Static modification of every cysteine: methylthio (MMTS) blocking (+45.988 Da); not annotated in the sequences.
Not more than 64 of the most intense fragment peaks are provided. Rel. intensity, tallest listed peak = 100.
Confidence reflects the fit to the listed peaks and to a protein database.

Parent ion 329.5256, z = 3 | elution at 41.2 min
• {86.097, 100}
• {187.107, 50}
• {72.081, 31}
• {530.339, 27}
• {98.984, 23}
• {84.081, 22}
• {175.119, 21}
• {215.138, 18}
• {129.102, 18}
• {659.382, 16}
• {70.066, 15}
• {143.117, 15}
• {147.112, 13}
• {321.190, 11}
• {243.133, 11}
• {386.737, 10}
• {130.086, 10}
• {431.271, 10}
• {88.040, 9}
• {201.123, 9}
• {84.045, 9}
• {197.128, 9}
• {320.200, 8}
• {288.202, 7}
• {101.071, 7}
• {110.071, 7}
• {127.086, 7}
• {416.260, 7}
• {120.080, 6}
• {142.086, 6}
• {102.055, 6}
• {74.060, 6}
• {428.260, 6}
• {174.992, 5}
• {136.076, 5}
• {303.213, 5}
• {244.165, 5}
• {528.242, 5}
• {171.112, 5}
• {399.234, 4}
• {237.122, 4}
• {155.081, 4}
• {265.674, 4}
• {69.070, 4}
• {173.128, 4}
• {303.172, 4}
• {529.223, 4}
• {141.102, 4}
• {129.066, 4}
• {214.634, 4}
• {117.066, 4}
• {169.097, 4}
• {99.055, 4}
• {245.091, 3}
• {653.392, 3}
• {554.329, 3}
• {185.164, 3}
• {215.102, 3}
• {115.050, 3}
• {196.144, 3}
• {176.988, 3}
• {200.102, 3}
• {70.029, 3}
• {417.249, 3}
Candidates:
1. DVLEVQKR 99%
Modified residues: none; Theoretical neutral mass: 985.5556 Da; Explained intensity: 57%; Taxon: Saccharomyces cerevisiae; Neutral mass: 985.555 Da
Interpreted peaks:
mz,ion
175.119,y1
303.213,y2
431.271,y3
530.339,y4
265.674,y4²⁺
659.382,y5
386.737,y6²⁺
215.102,b2
321.190,y5-H2O²⁺
88.040,a1
187.107,a2
215.138,int. LE-CO
243.133,int. LE
72.081,immonium V
84.045,immonium E-H2O
84.081,immonium K-NH3
86.097,immonium L/I
101.071,immonium Q
102.055,immonium E

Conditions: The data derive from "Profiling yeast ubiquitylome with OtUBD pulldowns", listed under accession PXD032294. Source organism: Saccharomyces cerevisiae. Sample conditions: material: whole cell lysate, affinity pulldown eluate; medium: YPD; time: mid-exponential phase. The sample was digested using trypsin. Data acquired on Q Exactive.